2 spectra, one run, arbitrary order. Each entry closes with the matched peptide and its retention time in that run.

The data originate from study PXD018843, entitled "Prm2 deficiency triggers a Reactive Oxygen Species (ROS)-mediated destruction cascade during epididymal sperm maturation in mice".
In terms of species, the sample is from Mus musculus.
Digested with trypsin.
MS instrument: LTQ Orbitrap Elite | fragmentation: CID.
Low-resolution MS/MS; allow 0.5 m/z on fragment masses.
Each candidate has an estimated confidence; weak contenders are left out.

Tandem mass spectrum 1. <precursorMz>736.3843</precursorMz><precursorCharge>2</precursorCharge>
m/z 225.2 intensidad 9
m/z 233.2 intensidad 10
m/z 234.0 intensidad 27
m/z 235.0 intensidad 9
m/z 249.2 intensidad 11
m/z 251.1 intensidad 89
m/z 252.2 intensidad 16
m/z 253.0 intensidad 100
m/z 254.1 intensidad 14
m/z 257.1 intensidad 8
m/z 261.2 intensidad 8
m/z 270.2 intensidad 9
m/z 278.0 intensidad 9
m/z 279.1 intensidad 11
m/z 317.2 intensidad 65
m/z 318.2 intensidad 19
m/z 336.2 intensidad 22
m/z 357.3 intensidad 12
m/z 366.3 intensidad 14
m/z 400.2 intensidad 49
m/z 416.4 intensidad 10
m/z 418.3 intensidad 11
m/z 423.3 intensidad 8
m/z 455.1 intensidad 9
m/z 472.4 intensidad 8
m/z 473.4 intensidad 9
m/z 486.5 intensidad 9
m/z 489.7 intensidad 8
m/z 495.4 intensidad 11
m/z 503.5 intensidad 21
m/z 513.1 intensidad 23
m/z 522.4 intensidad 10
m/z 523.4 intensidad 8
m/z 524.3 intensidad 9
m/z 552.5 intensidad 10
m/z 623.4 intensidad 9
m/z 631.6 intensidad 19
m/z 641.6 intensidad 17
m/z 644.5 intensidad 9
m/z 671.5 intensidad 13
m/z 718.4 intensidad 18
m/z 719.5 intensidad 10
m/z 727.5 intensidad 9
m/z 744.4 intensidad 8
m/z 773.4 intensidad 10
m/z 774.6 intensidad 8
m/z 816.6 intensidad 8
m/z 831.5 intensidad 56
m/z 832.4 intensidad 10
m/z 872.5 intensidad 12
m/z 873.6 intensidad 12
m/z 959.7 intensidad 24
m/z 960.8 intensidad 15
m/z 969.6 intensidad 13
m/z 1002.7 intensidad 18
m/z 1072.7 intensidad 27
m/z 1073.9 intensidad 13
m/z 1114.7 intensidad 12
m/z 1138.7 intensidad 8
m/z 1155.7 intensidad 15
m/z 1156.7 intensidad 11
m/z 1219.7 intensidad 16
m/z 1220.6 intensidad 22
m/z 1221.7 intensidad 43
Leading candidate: DHM(+15.99)IQSLQSVGLK
Match confidence: 0.99
Peak assignments: 253.0 is b(2); 317.2 is y(3); 831.5 is y(8); 400.2 is b(3); 1072.7 is y(10); 959.7 is y(9); 513.1 is b(4); 503.5 is y(5); 631.6 is y(6); 641.6 is b(5); 1219.7 is y(11); 960.8 is y(9)+i; 1155.7 is b(10); 1073.9 is y(10)+i; 969.6 is b(8); 1156.7 is b(10)+i; 495.4 is b(4)-H2O; 832.4 is y(8)+i; 416.4 is y(4); 225.2 is a(2); 623.4 is b(5)-H2O; 744.4 is y(7); 1138.7 is b(10)-NH3
Recorded at 34.0 min

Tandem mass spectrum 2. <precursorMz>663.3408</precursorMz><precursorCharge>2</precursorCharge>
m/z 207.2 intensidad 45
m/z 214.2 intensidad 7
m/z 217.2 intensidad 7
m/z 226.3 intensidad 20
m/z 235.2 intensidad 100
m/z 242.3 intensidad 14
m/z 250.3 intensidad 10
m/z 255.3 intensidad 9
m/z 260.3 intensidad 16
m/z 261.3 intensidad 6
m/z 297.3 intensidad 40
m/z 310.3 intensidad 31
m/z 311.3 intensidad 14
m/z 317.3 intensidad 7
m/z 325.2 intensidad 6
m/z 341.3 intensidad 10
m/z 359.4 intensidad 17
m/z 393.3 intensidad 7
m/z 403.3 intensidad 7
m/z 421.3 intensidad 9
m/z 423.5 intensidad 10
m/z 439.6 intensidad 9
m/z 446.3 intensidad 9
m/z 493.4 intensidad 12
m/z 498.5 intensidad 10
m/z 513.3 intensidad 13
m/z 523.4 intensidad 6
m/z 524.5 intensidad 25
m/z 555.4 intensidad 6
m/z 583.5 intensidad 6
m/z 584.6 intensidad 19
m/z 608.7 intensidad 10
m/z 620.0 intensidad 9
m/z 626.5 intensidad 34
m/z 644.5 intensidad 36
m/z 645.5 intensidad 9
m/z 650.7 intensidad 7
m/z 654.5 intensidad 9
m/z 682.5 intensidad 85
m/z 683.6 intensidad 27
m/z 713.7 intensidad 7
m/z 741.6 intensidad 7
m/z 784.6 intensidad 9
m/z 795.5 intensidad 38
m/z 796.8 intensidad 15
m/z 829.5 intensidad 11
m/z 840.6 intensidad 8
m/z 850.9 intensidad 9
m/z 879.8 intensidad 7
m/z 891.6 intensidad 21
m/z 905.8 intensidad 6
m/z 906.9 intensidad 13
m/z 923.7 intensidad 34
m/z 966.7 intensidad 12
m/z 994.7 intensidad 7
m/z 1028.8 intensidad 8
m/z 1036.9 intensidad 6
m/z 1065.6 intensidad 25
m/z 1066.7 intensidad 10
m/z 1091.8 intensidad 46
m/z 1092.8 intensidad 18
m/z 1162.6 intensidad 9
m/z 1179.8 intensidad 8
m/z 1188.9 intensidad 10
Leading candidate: M(+15.99)SPAQLGTTIYK
Match confidence: 0.99
Peak assignments: 235.2 is b(2); 682.5 is y(6); 1091.8 is y(10); 207.2 is a(2); 795.5 is y(7); 644.5 is b(6); 626.5 is b(6)-H2O; 923.7 is y(8); 310.3 is y(2); 683.6 is y(6)+i; 524.5 is y(4); 1092.8 is y(10)+i; 513.3 is b(5)-H2O; 423.5 is y(3); 1162.6 is b(11)-NH3; 654.5 is p-H2O^2; 645.5 is b(6)+i; 1179.8 is b(11); 217.2 is b(2)-H2O; 994.7 is y(9); 403.3 is b(4); 905.8 is y(8)-H2O
Recorded at 32.9 min